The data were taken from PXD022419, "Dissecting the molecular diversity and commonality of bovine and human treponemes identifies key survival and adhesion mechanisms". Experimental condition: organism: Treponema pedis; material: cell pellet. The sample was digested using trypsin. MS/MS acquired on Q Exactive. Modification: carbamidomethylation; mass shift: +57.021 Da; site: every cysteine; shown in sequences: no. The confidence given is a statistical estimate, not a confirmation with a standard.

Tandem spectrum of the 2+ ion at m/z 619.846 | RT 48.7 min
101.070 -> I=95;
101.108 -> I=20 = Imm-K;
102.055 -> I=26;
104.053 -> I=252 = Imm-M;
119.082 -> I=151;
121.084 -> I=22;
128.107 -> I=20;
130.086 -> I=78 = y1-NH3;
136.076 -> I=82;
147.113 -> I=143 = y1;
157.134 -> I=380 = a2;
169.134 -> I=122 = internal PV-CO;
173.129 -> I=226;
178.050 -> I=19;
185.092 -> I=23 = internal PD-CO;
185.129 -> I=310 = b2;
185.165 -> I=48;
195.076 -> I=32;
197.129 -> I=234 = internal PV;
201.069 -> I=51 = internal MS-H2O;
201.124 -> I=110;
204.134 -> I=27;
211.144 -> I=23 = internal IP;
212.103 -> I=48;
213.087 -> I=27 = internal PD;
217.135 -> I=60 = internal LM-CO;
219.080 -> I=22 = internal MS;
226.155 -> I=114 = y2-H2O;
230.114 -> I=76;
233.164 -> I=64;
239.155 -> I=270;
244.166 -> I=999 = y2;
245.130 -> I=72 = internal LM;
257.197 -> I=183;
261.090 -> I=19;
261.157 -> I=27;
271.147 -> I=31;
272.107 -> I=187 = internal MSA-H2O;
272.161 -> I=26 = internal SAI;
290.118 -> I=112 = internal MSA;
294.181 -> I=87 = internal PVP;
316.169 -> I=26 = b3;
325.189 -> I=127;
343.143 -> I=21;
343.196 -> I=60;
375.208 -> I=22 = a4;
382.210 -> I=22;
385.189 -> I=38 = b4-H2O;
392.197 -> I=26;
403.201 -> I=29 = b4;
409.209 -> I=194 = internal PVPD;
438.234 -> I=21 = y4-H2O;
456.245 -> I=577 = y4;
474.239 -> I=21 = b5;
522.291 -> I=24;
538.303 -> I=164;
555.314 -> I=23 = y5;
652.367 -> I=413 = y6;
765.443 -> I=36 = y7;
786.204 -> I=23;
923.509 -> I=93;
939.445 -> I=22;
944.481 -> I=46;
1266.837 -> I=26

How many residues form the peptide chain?
It has 12 residues.

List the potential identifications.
{"ALMSAIPVPDPK": "99%"}

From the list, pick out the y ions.
y1, y2, y4, y5, y6 and y7.

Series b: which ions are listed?
b2, b3, b4 and b5.

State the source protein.
Oligopeptide ABC transporter ATPase (ykfD, S5ZPN4, Treponema pedis), residues 251 to 262.

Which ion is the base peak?
mz=244.166; ion=y2; description=the last 2 residues (PK), charge 1+